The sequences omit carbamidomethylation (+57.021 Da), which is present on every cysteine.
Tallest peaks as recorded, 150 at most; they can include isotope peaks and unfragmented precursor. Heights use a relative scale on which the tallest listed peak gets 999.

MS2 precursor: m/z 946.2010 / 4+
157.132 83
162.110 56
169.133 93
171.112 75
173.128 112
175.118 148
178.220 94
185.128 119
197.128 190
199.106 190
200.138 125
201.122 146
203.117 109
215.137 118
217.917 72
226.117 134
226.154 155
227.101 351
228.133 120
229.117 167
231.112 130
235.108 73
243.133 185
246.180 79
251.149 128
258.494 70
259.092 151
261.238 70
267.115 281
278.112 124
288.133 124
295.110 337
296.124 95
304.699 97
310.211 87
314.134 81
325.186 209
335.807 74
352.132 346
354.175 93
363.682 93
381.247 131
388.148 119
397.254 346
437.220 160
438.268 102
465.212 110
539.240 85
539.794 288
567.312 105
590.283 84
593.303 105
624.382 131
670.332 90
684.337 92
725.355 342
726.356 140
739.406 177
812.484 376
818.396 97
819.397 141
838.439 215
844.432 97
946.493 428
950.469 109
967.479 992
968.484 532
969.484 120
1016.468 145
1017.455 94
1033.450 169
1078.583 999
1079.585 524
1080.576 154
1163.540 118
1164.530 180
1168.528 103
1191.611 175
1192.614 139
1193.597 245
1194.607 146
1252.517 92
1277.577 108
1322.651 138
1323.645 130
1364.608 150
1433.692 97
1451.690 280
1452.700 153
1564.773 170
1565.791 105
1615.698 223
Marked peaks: y3 +HLK at 397.254 | y5 +NI at 624.382 | y6 +D at 739.406 | y9 +PEL at 1078.583 | y9++ at 539.794 | y11 +ED at 1322.651 | y12 +E at 1451.690 | y13 +I at 1564.773 | b2 +KP at 226.154 | b6 at 725.355 | b7 +L at 838.439 | b8 +E at 967.479 | y12-H2O at 1433.692 | b5-NH3 at 593.303 | b6-H2O++ at 354.175 | int(PES-H2O) at 296.124 | int(PES) at 314.134 | b6 isotope at 726.356 | b8 isotope at 968.484 | b8 2nd isotope at 969.484 | y9 isotope at 1079.585 | y11 isotope at 1323.645 | y12 isotope at 1452.700
Best match: KPQQQDLEPESAYNLEEFAIEEDPELDNIHLK - high
Modifications: none; Calculated monoisotopic mass: 3780.8006 Da; Mass error: -6.8 ppm; Explained intensity: 39%; Protein match: Cell divisionFtsK/SpoIIIE (Fjoh_2112, A5FI23); Location: 213-244; Taxon: Flavobacterium johnsoniae; Neutral mass: 3780.775 Da; Order not fixed by the main ion series: K1-P2, Q3-D6, P9-A19, E22-D23, P24-L26, N28-I29, H30-K32

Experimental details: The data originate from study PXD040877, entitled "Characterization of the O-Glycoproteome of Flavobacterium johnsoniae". In terms of species, the sample is from Flavobacterium johnsoniae UW101. Sample conditions: strain: UW101; material: soluble fraction; extract: SDS-PAGE gel bands, trypsin digest. The proteins were cleaved with trypsin. These spectra were measured on Orbitrap Fusion Lumos.